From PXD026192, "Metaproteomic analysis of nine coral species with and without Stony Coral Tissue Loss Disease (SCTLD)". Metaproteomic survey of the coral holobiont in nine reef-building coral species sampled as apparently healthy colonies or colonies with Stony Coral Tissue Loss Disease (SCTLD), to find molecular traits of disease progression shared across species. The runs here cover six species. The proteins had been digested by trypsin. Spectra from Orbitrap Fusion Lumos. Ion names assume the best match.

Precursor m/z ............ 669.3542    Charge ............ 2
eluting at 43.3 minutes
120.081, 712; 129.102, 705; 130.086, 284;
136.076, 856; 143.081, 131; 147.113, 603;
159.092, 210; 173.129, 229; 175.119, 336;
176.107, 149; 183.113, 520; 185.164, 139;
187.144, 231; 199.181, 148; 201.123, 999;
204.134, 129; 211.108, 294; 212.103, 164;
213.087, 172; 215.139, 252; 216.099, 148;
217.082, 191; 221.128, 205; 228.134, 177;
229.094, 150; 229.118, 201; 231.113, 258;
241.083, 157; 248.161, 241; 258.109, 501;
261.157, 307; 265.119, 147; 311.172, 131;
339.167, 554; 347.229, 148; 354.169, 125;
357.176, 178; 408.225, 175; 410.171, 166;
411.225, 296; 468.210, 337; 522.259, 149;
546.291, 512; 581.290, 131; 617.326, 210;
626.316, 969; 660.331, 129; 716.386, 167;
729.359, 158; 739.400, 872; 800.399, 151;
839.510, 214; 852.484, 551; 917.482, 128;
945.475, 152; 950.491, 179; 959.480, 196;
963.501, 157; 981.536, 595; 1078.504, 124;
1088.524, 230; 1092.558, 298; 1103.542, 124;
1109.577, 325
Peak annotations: 147.113 -> y1 +K, 248.161 -> y2 +T, 411.225 -> y3 +Y, 626.316 -> y5 +SQ, 739.400 -> y6 +L, 852.484 -> y7 +L, 981.536 -> y8 +E, 1109.577 -> y9 +Q, 229.118 -> b2 +EV, 357.176 -> b3 +Q, 129.102 -> y1-H2O, 130.086 -> y1-NH3, 522.259 -> y4-NH3, 1092.558 -> y9-NH3, 546.291 -> y9-H2O^2, 211.108 -> b2-H2O, 339.167 -> b3-H2O, 468.210 -> b4-H2O, 581.290 -> b5-H2O, 201.123 -> a2, 216.099 -> int. SQ, 228.134 -> int. VQ, 258.109 -> int. QE, 265.119 -> int. YT, 136.076 -> Y immonium
Sequence: EVQELLSQYTK
Estimated confidence: high
Modifications: none
Error: +4.8 ppm
Measured neutral mass: 1336.694 Da
Order not fixed by the main ion series: E1-V2, S7-Q8